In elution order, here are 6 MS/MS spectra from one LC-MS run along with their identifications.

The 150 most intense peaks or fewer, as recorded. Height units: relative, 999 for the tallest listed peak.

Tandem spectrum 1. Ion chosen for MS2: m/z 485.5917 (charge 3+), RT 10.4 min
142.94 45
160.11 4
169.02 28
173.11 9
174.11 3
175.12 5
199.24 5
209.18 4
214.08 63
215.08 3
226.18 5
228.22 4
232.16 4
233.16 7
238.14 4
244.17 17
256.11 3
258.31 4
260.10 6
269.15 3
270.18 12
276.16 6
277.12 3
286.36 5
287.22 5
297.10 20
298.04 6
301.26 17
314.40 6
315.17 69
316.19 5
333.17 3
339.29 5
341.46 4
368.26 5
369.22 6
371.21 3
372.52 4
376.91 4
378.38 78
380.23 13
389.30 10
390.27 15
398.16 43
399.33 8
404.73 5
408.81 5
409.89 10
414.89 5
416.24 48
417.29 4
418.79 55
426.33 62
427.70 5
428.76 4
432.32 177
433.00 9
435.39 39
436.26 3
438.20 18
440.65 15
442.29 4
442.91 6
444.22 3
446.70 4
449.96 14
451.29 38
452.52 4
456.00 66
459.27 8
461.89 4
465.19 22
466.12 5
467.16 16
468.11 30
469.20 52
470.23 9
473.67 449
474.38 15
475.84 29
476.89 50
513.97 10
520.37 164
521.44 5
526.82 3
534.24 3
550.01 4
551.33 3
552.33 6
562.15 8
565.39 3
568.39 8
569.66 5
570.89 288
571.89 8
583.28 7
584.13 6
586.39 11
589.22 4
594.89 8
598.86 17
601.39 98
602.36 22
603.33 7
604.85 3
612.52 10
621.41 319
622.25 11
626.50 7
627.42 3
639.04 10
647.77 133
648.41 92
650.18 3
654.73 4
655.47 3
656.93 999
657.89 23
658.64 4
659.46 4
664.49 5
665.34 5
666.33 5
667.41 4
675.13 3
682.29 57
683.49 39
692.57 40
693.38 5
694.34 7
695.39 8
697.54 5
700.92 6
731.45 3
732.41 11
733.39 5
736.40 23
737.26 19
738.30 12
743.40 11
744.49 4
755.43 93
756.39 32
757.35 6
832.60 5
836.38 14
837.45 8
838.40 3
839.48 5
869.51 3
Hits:
* AAATTAVNPGPDGKGK [almost certain]
Molecular formula: C61H103N19O22
Ions assigned:
- y_14 2+, 656.93
- y_13 2+, 621.41
- y_12 2+, 570.89
- y_14-H2O 3+, 432.32
- y_11 2+, 520.37
- y_14-H2O 2+, 647.77
- y_6, 601.39
- y_8, 755.43
- y_8 2+, 378.38
- b_3, 214.08
- y_9-H2O 2+, 426.33
- b_10-H2O 2+, 418.79
- b_6-H2O, 469.20
- b_5, 416.24
- b_2, 142.94
- b_5-H2O, 398.16
- y_15 2+, 692.57
- y_9 2+, 435.39
- y_8 M+1, 756.39
- y_6 M+1, 602.36
- b_6-H2O M+1, 470.23
- b_5-H2O M+1, 399.33
- b_5 M+1, 417.29

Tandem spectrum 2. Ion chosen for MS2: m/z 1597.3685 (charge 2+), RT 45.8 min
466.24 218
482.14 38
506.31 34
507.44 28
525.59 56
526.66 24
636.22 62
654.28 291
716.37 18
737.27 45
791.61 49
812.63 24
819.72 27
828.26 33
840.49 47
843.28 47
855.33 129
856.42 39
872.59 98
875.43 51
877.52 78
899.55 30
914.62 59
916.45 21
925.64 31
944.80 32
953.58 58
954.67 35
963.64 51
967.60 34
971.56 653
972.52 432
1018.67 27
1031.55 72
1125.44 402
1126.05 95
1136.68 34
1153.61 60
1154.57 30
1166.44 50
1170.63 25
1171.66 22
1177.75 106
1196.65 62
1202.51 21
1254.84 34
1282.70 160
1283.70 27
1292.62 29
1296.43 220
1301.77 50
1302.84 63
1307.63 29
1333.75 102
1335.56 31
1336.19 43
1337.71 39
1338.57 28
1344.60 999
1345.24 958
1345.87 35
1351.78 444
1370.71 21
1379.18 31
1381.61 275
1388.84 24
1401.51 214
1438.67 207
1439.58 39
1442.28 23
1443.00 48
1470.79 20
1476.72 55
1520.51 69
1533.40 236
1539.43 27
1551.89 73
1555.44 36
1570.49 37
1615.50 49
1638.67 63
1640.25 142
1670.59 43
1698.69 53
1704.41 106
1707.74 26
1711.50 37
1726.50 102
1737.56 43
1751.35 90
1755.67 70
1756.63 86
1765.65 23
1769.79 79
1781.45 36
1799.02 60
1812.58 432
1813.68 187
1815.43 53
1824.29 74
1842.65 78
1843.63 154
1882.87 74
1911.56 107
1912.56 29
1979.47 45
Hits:
* KYTLPPGVDPTLVSSSLSPEGTLTVEAPLPK [almost certain]
Molecular formula: C145H237N33O47
Ions assigned:
- y_27 2+, 1344.60
- b_9, 971.56
- y_13, 1351.78
- y_18, 1812.58
- b_9 M+1, 972.52
- y_11, 1125.44
- y_6, 654.28
- b_13, 1381.61
- y_30 2+, 1533.40
- y_26 2+, 1296.43
- y_28 2+, 1401.51
- y_14, 1438.67
- y_18 M+1, 1813.68
- b_12, 1282.70
- y_13-H2O, 1333.75
- y_15, 1551.89
- y_16, 1638.67
- y_6-H2O, 636.22
- y_14 M+1, 1439.58
- b_4, 506.31
- y_9, 967.60
- b_12 M+1, 1283.70
- y_17-H2O, 1707.74

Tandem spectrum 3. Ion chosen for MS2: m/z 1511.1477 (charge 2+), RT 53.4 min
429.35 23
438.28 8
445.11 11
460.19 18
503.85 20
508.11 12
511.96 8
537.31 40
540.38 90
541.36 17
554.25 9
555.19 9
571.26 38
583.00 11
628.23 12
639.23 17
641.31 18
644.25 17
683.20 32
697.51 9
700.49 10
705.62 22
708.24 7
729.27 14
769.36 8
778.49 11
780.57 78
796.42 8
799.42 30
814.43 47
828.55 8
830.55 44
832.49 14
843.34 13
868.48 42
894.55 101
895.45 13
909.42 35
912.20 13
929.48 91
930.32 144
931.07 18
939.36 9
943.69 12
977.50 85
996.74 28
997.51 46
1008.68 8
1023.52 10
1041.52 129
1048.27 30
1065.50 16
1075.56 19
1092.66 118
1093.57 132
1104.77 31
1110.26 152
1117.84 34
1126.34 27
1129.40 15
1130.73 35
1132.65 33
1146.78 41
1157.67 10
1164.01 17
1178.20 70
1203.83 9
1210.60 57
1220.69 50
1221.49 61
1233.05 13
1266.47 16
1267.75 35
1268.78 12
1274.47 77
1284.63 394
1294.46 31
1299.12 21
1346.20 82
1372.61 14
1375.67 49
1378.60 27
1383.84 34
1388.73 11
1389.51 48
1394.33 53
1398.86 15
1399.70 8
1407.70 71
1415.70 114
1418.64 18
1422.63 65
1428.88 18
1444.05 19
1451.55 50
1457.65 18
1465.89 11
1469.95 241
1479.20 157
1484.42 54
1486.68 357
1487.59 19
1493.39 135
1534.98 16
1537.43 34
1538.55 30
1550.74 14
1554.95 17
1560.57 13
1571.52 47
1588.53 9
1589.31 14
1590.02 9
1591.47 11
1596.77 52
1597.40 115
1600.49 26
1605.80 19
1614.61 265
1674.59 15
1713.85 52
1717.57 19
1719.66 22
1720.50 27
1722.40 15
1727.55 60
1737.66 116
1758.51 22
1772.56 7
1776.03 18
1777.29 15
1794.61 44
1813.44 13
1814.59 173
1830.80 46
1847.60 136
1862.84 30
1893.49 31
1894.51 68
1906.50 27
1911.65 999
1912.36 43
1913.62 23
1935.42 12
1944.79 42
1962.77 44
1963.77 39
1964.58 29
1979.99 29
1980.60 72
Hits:
* QWEIC[Carbamidomethyl]DDYPSLQAMGWFNNEVGSM[Oxidation]K [almost certain]
Molecular formula: C132H189N33O43S3
Ions assigned:
- y_17, 1911.65
- y_11, 1284.63
- y_13, 1486.68
- y_14, 1614.61
- y_16, 1814.59
- b_8, 1110.26
- b_7-NH3, 930.32
- b_8-NH3, 1093.57
- y_9, 1041.52
- b_14, 1737.66
- y_12, 1415.70
- y_8, 894.55
- b_7-H2O, 929.48
- b_4-NH3, 540.38
- b_11, 1407.70
- y_10-NH3, 1210.60
- y_14-H2O, 1596.77
- b_11-H2O, 1389.51
- b_6-H2O, 814.43
- b_15, 1794.61
- b_16-H2O, 1962.77
- y_5, 537.31
- b_10, 1294.46
- b_14-H2O, 1719.66
- y_13 M+1, 1487.59
- b_4-NH3 M+1, 541.36
- y_8 M+1, 895.45

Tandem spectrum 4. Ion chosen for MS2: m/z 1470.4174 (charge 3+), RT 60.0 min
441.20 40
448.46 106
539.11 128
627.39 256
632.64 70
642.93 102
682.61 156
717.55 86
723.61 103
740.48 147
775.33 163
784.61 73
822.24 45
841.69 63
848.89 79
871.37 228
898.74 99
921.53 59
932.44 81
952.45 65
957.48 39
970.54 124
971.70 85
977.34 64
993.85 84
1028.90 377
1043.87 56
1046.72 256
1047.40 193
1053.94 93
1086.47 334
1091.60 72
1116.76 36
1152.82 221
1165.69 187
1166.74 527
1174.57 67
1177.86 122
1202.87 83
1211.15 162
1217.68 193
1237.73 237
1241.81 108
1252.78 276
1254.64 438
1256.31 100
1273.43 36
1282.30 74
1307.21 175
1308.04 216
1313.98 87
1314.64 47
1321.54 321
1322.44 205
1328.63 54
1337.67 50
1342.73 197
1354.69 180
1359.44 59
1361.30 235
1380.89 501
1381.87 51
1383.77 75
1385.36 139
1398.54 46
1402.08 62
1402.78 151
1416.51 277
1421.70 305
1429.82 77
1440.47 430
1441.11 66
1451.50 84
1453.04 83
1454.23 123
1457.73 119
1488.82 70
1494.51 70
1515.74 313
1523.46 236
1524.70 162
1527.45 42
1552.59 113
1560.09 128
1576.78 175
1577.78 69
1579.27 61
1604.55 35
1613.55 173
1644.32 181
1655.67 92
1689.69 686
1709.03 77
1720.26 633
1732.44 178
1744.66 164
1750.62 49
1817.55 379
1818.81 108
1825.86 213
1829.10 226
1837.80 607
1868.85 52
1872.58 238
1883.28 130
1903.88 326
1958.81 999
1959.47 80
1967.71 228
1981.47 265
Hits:
* FLSHC[Carbamidomethyl]LLVTLAC[Carbamidomethyl]HHPGDFTPAMHASLDKFLASVSTVLTSK [almost certain]
Molecular formula: C198H310N52O56S3
Ions assigned:
- b_17, 1958.81
- b_14, 1689.69
- y_32 2+, 1720.26
- b_33 2+, 1837.80
- y_13, 1380.89
- b_34 3+, 1254.64
- y_34-H2O 2+, 1817.55
- y_18, 1903.88
- b_36 3+, 1321.54
- y_39 3+ or b_39 3+, 1421.70
- y_12, 1252.78
- b_36 2+, 1981.47
- b_11-H2O, 1237.73
- b_7, 871.37
- y_22 2+ or b_20 2+, 1152.82
- b_16-H2O, 1825.86
- y_37 3+, 1354.69
- y_30 2+, 1613.55
- b_31 2+, 1744.66
- y_35 2+, 1883.28
- b_8, 970.54
- b_26 2+, 1457.73
- b_13, 1552.59
- y_20 2+ or b_18 2+, 1053.94
- b_8 M+1, 971.70
- y_38 3+, 1383.77
- y_28-H2O 2+, 1488.82
- b_28 2+, 1579.27
- y_9, 921.53
- y_13 M+1, 1381.87

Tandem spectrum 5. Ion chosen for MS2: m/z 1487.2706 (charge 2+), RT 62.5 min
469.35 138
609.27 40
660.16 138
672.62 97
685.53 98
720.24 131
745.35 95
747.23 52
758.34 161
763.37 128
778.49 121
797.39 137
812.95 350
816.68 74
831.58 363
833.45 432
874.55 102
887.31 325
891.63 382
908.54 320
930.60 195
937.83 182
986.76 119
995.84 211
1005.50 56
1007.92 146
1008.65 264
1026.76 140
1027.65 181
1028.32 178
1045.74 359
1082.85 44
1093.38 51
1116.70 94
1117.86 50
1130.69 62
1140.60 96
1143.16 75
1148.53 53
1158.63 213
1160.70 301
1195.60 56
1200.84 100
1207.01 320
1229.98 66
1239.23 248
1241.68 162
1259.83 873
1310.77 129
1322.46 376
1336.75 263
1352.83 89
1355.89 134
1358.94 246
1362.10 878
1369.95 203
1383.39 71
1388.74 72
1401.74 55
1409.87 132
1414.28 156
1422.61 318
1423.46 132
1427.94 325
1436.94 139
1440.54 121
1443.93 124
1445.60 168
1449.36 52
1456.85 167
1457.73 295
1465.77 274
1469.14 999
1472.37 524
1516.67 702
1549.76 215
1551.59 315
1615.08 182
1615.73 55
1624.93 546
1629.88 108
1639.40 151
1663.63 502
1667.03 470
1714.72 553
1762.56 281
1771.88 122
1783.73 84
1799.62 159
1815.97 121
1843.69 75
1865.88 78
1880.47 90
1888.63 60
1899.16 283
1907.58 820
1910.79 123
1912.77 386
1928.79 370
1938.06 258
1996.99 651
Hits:
* MLLADQGQSWKEEVVTIDVWLQGSLK [highly likely]
Molecular formula: C134H213N33O41S
Ions assigned:
- y_11, 1259.83
- b_13, 1516.67
- b_15, 1714.72
- b_17, 1928.79
- y_7, 831.58
- y_9, 1045.74
- b_16 2+, 908.54
- y_13, 1457.73
- y_12, 1358.94
- y_10, 1158.63
- y_8, 930.60
- y_9-H2O, 1027.65
- b_11-NH3 or y_11-H2O, 1241.68
- b_25 2+, 1414.28
- b_16, 1815.97
- y_10-H2O, 1140.60
- b_10, 1130.69
- b_14, 1615.73

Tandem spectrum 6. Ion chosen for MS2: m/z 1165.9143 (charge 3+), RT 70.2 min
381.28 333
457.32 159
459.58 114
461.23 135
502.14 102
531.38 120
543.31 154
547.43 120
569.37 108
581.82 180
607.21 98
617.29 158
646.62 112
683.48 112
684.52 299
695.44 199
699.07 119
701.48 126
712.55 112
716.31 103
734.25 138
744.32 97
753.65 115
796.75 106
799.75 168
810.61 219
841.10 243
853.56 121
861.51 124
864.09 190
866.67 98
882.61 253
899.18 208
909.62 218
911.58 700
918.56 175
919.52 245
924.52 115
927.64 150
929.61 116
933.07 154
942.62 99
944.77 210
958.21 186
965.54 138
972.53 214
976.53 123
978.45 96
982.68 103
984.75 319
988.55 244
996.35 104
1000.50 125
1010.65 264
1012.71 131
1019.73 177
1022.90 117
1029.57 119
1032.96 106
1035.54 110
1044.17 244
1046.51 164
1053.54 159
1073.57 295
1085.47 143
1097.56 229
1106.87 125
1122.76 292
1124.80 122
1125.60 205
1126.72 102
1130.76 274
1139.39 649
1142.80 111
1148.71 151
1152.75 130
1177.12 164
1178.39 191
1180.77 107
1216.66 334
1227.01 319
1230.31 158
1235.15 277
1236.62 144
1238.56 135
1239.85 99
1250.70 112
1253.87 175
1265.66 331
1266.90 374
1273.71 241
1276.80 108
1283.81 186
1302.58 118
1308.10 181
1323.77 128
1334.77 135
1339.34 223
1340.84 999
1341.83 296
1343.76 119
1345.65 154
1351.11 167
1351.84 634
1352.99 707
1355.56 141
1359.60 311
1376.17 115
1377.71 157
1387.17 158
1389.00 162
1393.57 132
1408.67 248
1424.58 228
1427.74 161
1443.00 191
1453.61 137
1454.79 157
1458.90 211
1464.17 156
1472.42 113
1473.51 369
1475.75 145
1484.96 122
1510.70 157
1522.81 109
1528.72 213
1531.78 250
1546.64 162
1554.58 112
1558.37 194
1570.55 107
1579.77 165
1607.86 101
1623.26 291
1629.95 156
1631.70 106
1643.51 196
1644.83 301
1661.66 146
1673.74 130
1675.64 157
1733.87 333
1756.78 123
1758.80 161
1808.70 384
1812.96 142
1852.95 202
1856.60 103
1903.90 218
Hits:
* VQVLLEEAKDLLSDWLDSTGGSEVTDNSIFSK [almost certain]
Molecular formula: C153H243N37O56
Ions assigned:
- y_13, 1340.84
- y_8, 911.58
- b_12, 1351.84
- y_3, 381.28
- b_17 2+, 984.75
- y_13 M+1, 1341.83
- y_9 or b_9, 1010.65
- b_8, 882.61
- y_7, 810.61
- y_15 or y_28 2+, 1528.72
- y_6, 695.44
- b_29 2+, 1558.37
- y_12, 1283.81
- b_31 2+, 1675.64
- y_19 2+, 1029.57
- y_27 2+, 1472.42

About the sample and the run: Organism of origin: Rattus norvegicus. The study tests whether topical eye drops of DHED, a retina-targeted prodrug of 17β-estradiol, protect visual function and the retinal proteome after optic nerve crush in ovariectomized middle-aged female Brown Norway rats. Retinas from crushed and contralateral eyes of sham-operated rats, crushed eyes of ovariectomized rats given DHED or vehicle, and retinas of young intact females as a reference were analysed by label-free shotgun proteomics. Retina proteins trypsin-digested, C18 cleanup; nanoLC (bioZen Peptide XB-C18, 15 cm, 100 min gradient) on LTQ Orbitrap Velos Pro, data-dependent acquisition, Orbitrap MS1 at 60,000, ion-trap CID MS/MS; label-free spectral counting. The sample: strain: Brown Norway; material: retina. enzyme=trypsin. Note that the instrument was LTQ Orbitrap Velos. MS2 resolution: low (0.5 m/z tolerance).